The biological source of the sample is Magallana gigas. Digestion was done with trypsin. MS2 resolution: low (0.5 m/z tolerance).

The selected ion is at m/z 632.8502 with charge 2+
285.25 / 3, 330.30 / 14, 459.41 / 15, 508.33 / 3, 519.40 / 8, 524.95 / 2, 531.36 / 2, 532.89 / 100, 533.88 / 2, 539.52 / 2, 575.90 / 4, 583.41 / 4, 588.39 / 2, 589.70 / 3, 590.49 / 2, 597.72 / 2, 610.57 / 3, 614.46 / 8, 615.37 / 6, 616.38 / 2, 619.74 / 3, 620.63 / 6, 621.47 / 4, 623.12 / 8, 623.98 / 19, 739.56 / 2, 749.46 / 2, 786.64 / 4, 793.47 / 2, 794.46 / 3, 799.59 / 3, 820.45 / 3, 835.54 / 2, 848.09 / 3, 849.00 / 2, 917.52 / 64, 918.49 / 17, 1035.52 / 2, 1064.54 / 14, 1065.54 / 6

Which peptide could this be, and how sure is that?
VTFPAQLDVFK
Match confidence: firm, 99%
Alternatives: none

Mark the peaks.
508.33  y4
749.46  y6
820.45  y7
917.52  y8
459.41  y8++
1064.54  y9
532.89  y9++
583.41  y10++
330.30  b3-H2O
739.56  b7-H2O
623.98  prec-H2O++
918.49  y8 iso1
1065.54  y9 iso1

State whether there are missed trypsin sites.
None.

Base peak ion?
The ion y9++ accounts for m/z 532.89: the last 9 residues (FPAQLDVFK), charge 2+.

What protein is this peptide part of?
Phospholipid scramblase (A0A8W8LBV4), residues 218 to 228 (other genes whose proteins hold it: 5).